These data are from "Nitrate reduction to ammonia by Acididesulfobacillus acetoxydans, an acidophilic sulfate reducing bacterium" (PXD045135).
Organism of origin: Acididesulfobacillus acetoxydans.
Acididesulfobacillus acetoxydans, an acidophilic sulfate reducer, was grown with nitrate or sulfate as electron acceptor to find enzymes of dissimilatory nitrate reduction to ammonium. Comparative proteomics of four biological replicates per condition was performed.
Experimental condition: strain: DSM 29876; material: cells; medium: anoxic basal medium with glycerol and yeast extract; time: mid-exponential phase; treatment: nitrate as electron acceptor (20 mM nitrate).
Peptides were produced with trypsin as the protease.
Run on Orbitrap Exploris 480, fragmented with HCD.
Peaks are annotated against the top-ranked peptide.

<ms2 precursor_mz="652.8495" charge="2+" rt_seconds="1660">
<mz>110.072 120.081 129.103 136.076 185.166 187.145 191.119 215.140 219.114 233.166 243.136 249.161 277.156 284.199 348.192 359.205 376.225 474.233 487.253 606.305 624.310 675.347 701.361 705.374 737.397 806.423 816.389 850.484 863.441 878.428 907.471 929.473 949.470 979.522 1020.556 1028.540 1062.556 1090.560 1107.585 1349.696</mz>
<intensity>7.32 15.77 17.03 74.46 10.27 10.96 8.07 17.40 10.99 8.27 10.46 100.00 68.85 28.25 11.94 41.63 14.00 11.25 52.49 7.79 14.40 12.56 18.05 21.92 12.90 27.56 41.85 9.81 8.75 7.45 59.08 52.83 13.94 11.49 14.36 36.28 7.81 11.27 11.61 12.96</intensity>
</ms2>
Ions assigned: 359.205: y3 +PSR; 474.233: y4 +D; 701.361: y6 +NI; 816.389: y7 +D; 929.473: y8 +L; 1028.540: y9 +V; 277.156: b2 +LY; 376.225: b3 +V; 249.161: a2; 136.076: immonium Y
Leading candidate: LYVLDNIDPSR
Est. probability: 99%
Monoisotopic mass: 1303.6772 Da; Error: +5.5 ppm; Explained intensity: 49%; Protein match: Glucose-6-phosphate isomerase (pgi, A0A8S0XBH7)
Probable second peptide in the scan: LYAFINQQEILHPNEK/3 at m/z 653.02, with 348.192: b3; 487.253: y4; 624.310: y5; 737.397: y6; 850.484: y7; 979.522: y8; 1107.585: y9; 1349.696: y11